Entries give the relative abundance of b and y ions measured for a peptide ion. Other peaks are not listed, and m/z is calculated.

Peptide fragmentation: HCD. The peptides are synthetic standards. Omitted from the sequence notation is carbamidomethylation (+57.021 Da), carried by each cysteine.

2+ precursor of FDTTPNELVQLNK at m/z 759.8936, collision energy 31
1054.589 100.0 [y9]
263.103 41.1 [b2]
527.798 31.9 [y9++]
502.298 25.7 [y4]
261.156 20.3 [y2]
601.367 16.6 [y5]
364.150 14.3 [b3]
957.536 14.1 [y8]
714.451 14.1 [y6]
843.493 12.2 [y7]
374.240 11.6 [y3]
147.113 11.3 [y1]
1155.637 7.9 [y10]
1256.684 6.2 [y11]
578.322 6.2 [y10++]
1371.711 2.2 [y12]
465.198 1.6 [b4]

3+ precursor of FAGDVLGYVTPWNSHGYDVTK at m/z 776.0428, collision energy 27
862.407 100.0 [y15++]
652.307 78.3 [y11++]
918.949 64.1 [y16++]
1303.607 55.1 [y11]
702.831 54.5 [y12++]
391.161 52.1 [b4]
219.113 43.3 [b2]
490.230 35.9 [b5]
1054.508 24.2 [y19++]
752.365 23.7 [y13++]
833.897 22.6 [y14++]
1404.654 19.9 [y12]
603.314 19.6 [b6]
968.484 15.0 [y17++]
276.134 12.7 [b3]
248.160 12.6 [y2]
347.229 11.3 [y3]
682.341 10.0 [y6]
906.432 9.9 [y8]
1090.508 8.7 [b20++]
147.113 8.5 [y1]
1020.474 7.0 [y9]
819.400 6.7 [y7]
660.335 5.8 [b7]
823.398 5.7 [b8]
1503.723 5.0 [y13]
1090.026 4.8 [y20++]
603.781 4.3 [y10++]
1206.554 4.0 [y10]
1025.997 3.3 [y18++]
625.319 3.2 [y5]
922.467 2.7 [b9]
453.719 1.7 [y8++]
1723.807 1.6 [y15]
510.741 1.6 [y9++]
1666.786 1.5 [y14]

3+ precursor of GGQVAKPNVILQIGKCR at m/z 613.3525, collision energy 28
520.266 100.0 [y4]
748.940 94.6 [y13++]
851.473 92.9 [b9]
649.374 91.8 [y11++]
761.409 81.9 [y6]
874.493 77.9 [y7]
633.350 75.7 [y5]
243.109 59.5 [b3]
964.557 43.3 [b10]
798.474 42.9 [y14++]
713.422 40.6 [y12++]
437.750 26.6 [y7++]
752.405 25.2 [b8]
342.177 23.9 [b4]
426.240 21.8 [b9++]
413.214 20.4 [b5]
482.782 20.2 [b10++]
1077.641 15.3 [b11]
987.577 14.1 [y8]
317.179 11.0 [y5++]
494.292 10.8 [y8++]
381.208 10.5 [y6++]
539.324 10.3 [b11++]
1205.700 9.7 [b12]
463.245 9.2 [y3]
1297.741 9.0 [y11]
175.119 8.8 [y1]
115.050 7.8 [b2]
335.150 7.5 [y2]
541.309 5.6 [b6]
376.706 4.3 [b8++]
603.354 4.1 [b12++]
600.848 3.5 [y10++]
260.637 3.4 [y4++]
659.896 3.1 [b13++]
543.826 2.7 [y9++]

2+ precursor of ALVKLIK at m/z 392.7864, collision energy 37
147.113 100.0 [y1]
185.128 78.0 [b2]
260.197 76.4 [y2]
373.281 64.6 [y3]
501.376 64.0 [y4]
600.444 57.8 [y5]
525.376 24.6 [b5]
284.197 10.6 [b3]
300.726 6.2 [y5++]
713.528 5.9 [y6]
357.268 5.5 [y6++]
412.292 5.3 [b4]
638.460 1.1 [b6]
251.192 1.0 [y4++]

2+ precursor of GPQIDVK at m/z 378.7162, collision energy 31
246.181 100.0 [y2]
147.113 56.3 [y1]
155.081 29.2 [b2]
602.351 22.5 [y5]
361.208 21.6 [y3]
474.292 20.4 [y4]
350.205 11.0 [y6++]
283.140 10.4 [b3]
511.251 2.0 [b5]
396.224 1.4 [b4]
699.404 0.9 [y6]

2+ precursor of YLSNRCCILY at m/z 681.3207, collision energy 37
1085.487 100.0 [y8]
954.392 85.7 [b7]
182.081 55.5 [y1]
277.155 50.0 [b2]
1067.476 45.1 [b8]
295.165 27.0 [y2]
1198.571 18.1 [y9]
634.331 16.6 [b5]
794.361 11.8 [b6]
1180.560 7.9 [b9]
364.187 7.5 [b3]

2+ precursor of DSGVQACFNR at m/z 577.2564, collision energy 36
795.357 100.0 [y6]
667.298 83.9 [y5]
596.261 38.9 [y4]
260.088 33.0 [b3]
436.230 18.7 [y3]
175.119 17.0 [y1]
951.447 15.0 [y8]
289.162 10.8 [y2]
359.156 9.0 [b4]
894.425 8.4 [y7]
203.066 7.9 [b2]
398.182 1.6 [y6++]
487.215 1.2 [b5]

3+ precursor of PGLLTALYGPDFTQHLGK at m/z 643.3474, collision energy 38
268.166 100.0 [b3]
155.081 74.4 [b2]
553.334 50.5 [b6]
454.277 42.0 [y4]
204.134 36.5 [y2]
381.250 35.1 [b4]
1099.553 24.4 [y10]
521.769 23.3 [y9++]
683.383 23.0 [y6]
666.419 22.5 [b7]
317.218 21.8 [y3]
830.452 21.7 [y7]
945.479 17.9 [y8]
1042.532 16.4 [y9]
550.280 15.6 [y10++]
482.297 11.8 [b5]
582.336 11.1 [y5]
147.113 11.0 [y1]
1262.616 8.5 [y11]
415.730 3.7 [y7++]
631.812 3.5 [y11++]
473.243 2.5 [y8++]
829.482 1.9 [b8]
342.195 1.6 [y6++]
1375.700 1.6 [y12]
1098.583 1.5 [b11]
886.503 1.0 [b9]
227.642 0.7 [y4++]

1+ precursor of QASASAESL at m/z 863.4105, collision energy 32
200.103 100.0 [b2]
287.135 81.4 [b3]
358.172 46.9 [b4]
219.134 41.5 [y2]
445.204 37.6 [b5]
516.241 28.2 [b6]
645.284 27.0 [b7]
732.316 20.6 [b8]
348.177 19.0 [y3]
132.102 18.8 [y1]
506.246 9.3 [y5]

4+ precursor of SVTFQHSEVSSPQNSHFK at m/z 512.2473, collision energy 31
429.217 100.0 [y7++]
857.426 75.6 [y7]
187.108 51.0 [b2]
632.315 39.3 [y5]
760.374 21.1 [y6]
294.181 18.5 [y2]
472.733 15.1 [y8++]
742.350 15.0 [y13++]
518.272 14.6 [y4]
1031.490 14.0 [y9]
916.416 12.6 [b8]
944.458 11.1 [y8]
147.113 10.1 [y1]
431.240 10.0 [y3]
620.627 5.2 [y16+++]
673.820 4.5 [y12++]
288.155 2.9 [b3]
458.712 2.4 [b8++]
586.945 2.0 [y15+++]
508.246 1.9 [b9++]

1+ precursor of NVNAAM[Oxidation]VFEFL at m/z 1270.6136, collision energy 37
214.119 100.0 [b2]
399.199 89.7 [b4]
328.162 75.1 [b3]
470.236 59.1 [b5]
617.271 29.5 [b6]
279.170 17.0 [y2]
716.340 7.2 [b7]
132.102 4.8 [y1]